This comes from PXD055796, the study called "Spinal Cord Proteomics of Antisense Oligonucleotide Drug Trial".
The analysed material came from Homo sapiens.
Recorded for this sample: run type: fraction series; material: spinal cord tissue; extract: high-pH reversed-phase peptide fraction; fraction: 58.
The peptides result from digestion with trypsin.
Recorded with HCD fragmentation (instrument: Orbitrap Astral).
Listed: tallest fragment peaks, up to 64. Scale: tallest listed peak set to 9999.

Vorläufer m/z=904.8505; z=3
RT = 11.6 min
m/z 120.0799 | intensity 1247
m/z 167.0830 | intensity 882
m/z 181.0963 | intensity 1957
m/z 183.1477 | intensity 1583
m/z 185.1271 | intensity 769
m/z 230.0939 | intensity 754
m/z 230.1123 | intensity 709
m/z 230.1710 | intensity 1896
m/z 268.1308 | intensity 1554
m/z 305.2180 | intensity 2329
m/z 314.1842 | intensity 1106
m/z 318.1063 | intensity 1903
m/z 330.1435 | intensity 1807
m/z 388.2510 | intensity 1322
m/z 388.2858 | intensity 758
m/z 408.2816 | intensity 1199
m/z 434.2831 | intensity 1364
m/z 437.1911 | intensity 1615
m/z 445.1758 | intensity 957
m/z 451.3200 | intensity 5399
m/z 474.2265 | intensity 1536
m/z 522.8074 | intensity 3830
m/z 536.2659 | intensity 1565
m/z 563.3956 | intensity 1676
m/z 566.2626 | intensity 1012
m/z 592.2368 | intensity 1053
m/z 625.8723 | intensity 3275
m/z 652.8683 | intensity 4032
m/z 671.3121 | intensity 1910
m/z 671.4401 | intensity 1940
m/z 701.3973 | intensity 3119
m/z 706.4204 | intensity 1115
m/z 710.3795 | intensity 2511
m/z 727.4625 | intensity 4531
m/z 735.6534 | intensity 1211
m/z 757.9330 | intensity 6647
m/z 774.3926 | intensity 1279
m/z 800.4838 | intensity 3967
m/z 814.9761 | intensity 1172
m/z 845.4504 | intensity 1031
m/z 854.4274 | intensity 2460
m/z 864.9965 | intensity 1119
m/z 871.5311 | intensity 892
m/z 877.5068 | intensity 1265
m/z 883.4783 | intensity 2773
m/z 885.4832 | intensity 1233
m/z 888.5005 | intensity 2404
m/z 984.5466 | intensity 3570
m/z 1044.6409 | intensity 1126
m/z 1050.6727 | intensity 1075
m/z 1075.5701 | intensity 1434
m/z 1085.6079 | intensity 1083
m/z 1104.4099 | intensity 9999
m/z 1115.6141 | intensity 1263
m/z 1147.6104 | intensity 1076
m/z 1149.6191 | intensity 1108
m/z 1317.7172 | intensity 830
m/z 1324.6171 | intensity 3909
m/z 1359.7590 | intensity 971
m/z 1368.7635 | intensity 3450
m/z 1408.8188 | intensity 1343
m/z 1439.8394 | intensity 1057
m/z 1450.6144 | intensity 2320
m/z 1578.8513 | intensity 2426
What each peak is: 451.3200 y1 +K(tmtpro), 727.4625 y3 +YI, 984.5466 y5 +PC(cam), 1085.6079 y6 +T, 1408.8188 y9 +PLI, 522.8074 b3++ +(tmtpro)-C(cam)FK(tmtpro), 652.8683 b5++ +PY, 701.3973 b6++ +P, 757.9330 b7++ +L, 864.9965 b9++ +IT, 120.0799 F immonium
Top hit: (tmtpro)-C(cam)FK(tmtpro)PYPLITPC(cam)YIK(tmtpro)
Estimated confidence: 99%
Modified residues: a TMTpro tag on the N-terminus, carbamidomethylation on C1, a TMTpro tag on K3, carbamidomethylation on C11 and a TMTpro tag on K14 | Formula: C110[13C]21H205N21[15N]6O29S2 | Monoisotopic mass: 2711.5365 Da | Explained intensity: 28% | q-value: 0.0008 | From protein: Formin-2 (FMN2, Q9NZ56) | Position in protein: 407-420 | Precursor neutral mass: 2711.530 Da | Order not fixed by the main ion series: C1-K3, P4-Y5, P10-C11, Y12-I13